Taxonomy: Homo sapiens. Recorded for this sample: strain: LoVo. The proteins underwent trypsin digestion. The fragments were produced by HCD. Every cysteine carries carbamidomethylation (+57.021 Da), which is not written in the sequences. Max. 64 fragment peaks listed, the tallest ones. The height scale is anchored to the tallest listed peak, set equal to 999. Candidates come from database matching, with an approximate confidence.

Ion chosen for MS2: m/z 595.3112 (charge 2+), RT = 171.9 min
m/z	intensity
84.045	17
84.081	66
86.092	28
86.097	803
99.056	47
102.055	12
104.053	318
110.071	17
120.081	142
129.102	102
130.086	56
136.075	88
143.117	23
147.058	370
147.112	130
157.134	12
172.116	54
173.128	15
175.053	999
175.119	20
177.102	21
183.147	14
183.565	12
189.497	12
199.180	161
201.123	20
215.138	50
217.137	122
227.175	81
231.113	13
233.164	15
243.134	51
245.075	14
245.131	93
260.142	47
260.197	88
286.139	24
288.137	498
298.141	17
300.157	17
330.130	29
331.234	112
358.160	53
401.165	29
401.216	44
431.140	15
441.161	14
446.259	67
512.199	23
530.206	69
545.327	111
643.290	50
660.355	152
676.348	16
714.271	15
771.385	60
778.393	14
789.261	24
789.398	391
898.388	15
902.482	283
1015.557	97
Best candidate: [+43.0058]-MLIEDVDALK
Match probability: 0.99
Mods: carbamylation on the N-terminus
Molecular formula: C51H88N12O18S
Observed mass: 1188.608 Da
Order taken from the database: none
Assigned peaks: b1 175.053 | Imm-L/I 86.097 | b2 288.137 | y7 789.398 | a1 147.058 | Imm-M 104.053 | y8 902.482 | LI-28 internal 199.180 | y6 660.355 | y1 147.112 | y3 331.234 | y5 545.327 | y1-18 129.102 | y9 1015.557 | y2 260.197 | LI internal 227.175 | y4 446.259 | Imm-K-17 84.081 | y7-18 771.385 | y1-17 130.086 | IED internal 358.160 | IE internal 243.134 | IE-28 internal 215.138 | a2 260.142 | b3 401.216 | DVD internal 330.130 | DVDA internal 401.165 | VDA internal 286.139 | DAL internal 300.157 | Imm-E-18 84.045 | ED internal 245.075 | Imm-E 102.055